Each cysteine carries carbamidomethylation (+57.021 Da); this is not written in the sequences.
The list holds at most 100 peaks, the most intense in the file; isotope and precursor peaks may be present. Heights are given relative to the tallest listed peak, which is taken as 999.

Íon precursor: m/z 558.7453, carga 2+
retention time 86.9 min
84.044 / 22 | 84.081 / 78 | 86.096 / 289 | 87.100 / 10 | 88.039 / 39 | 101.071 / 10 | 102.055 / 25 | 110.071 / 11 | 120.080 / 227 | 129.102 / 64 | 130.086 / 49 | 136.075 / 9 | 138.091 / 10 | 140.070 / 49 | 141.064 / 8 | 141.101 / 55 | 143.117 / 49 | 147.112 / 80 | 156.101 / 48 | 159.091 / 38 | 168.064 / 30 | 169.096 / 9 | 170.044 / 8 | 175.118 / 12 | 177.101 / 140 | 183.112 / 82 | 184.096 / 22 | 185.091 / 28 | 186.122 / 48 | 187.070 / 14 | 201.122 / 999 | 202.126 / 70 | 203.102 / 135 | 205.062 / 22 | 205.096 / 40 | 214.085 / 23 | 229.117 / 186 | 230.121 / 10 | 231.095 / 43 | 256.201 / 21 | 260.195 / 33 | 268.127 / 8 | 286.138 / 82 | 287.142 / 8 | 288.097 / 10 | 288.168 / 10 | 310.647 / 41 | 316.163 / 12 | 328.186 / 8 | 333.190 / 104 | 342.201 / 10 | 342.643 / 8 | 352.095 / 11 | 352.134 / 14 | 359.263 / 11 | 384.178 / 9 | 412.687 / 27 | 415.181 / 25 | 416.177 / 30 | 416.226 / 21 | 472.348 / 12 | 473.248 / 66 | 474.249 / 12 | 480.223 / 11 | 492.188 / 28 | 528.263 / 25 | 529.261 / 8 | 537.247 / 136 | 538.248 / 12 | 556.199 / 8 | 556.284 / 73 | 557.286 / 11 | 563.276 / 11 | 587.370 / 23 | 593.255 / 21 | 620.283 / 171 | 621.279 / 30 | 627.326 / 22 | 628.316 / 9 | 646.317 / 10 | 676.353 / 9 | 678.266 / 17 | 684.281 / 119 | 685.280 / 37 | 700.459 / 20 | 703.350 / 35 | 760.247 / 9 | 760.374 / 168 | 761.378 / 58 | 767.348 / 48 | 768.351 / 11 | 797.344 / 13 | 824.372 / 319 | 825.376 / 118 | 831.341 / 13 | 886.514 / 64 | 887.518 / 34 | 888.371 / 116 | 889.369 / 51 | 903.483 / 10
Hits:
#1 DLGFM[Oxidation]GM[Oxidation]WK	99%
Theoretical neutral mass: 1115.4780 Da | Precursor mass error: -1.7 ppm | Matched intensity: 70% | Stretches of unproven order: D1-L2
Peak identities:
147.112 y_1
333.190 y_2
480.223 y_3
537.247 y_4
684.281 y_5
342.643 y_5^2+
831.341 y_6
416.177 y_6^2+
888.371 y_7
229.117 b_2
286.138 b_3
129.102 y_1-18
130.086 y_1-17
316.163 y_2-17
416.226 y_3-64
473.248 y_4-64
620.283 y_5-64
310.647 y_5-64^2+
767.348 y_6-64
384.178 y_6-64^2+
824.372 y_7-64
268.127 b_3-18
88.039 a_1
201.122 a_2
177.101 GF-28 internal
205.062 M[Oxidation]G internal
205.096 GF internal
352.095 M[Oxidation]GM[Oxidation] internal
84.081 K-17 immonium
86.096 L/I immonium
120.080 F immonium
159.091 W immonium
87.100 L/I immonium iso1
202.126 a_2 iso1
230.121 b_2 iso1
287.142 b_3 iso1
474.249 y_4-64 iso1
538.248 y_4 iso1
685.280 y_5 iso1
768.351 y_6-64 iso1
825.376 y_7-64 iso1
889.369 y_7 iso1

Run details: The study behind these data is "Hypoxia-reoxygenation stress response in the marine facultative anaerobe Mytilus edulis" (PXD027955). The sample under study is from Mytilus edulis. Sample conditions: material: digestive gland mitochondria; extract: phosphoprotein enrichment; treatment: hypoxia-reoxygenation (10 min anoxia, 15 min reoxygenation). Digestion was done with trypsin. The measurements were made on Q Exactive.